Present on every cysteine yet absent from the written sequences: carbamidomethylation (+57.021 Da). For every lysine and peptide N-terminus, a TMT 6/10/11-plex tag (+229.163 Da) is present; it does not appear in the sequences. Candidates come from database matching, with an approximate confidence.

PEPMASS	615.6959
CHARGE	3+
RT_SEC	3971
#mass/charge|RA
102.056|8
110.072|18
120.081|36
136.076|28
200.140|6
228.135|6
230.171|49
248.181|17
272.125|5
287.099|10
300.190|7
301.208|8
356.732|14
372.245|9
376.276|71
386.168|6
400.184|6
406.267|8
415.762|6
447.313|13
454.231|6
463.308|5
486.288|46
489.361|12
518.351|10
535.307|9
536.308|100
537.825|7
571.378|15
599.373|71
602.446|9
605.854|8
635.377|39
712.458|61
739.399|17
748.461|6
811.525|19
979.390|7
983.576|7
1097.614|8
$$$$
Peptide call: AANILVGDNLVCK 0.99
Modified residues: only the fixed ones | Chemical formula: C75[13C]8H143N19[15N]2O23S | Precursor error: +3.4 ppm | Matched intensity: 69% | Cleavages seen: 11 of 12 | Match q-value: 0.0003 | Residues whose order the peaks leave open: G7-D8
Fragment annotation: int NI-CO (200.14); int NI (228.14); cleaved tag (230.17); int VGD (272.13); int GDN (287.10); b1 (301.21); b2 (372.25); y1 (376.28); int VGDN (386.17); int GDNL (400.18); b3 (486.29); y2 (536.31); a4 (571.38); b4 (599.37); y3 (635.38); b5 (712.46); y4 (748.46); b6 (811.53); b8 (983.58); b9 (1097.61)

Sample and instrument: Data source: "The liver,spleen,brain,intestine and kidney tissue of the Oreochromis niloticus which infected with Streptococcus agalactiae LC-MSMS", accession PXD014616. Source species: Oreochromis niloticus niloticus. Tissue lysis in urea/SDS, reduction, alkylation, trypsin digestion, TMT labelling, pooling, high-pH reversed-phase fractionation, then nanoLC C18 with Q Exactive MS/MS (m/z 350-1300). Conditions of this sample: fraction: 5. Digestion protease: trypsin. Acquisition details: instrument Q Exactive, fragmentation HCD.